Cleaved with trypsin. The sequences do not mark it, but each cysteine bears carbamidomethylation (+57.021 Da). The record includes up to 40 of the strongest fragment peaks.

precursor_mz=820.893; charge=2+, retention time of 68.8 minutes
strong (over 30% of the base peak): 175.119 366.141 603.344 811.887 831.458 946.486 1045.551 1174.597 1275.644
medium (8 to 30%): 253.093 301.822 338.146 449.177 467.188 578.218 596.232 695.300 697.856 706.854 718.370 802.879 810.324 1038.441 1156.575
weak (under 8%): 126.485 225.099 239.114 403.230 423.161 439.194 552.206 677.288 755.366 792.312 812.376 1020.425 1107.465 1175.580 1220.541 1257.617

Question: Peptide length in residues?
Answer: Number of residues: 14.

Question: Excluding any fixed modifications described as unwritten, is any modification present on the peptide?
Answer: Yes, list acetylation on the N-terminus.

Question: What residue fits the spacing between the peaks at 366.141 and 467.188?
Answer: The gap amounts to 101.047; the matching residue is threonine (T) at residue mass 101.048.

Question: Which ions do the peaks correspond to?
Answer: 175.119: y1, 225.099: internal DH-CO, 239.114: internal HT, 253.093: internal DH, 338.146: a3, 366.141: b3, 403.230: y3, 439.194: a4, 449.177: b4-H2O, 467.188: b4, 578.218: b5-H2O, 596.232: b5, 603.344: y5, 677.288: b6-H2O, 695.300: b6, 706.854: y12(2+), 718.370: y6, 755.366: y13-H2O(2+), 792.312: b7-H2O, 810.324: b7, 811.887: precursor-H2O(2+), 812.376: precursor-NH3(2+), 831.458: y7, 946.486: y8, 1020.425: b9-H2O, 1038.441: b9, 1045.551: y9, 1107.465: b10-H2O, 1156.575: y10-H2O, 1174.597: y10, 1220.541: b11-H2O, 1275.644: y11

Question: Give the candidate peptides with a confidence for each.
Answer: [+42.0106]-ADHTEVDLDSIIDR - 99%

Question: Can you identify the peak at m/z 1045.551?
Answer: The peak at m/z 1045.551 comes from y9, that is, the last 9 residues (VDLDSIIDR), charge 1+.

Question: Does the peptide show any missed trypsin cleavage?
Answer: Count: 0.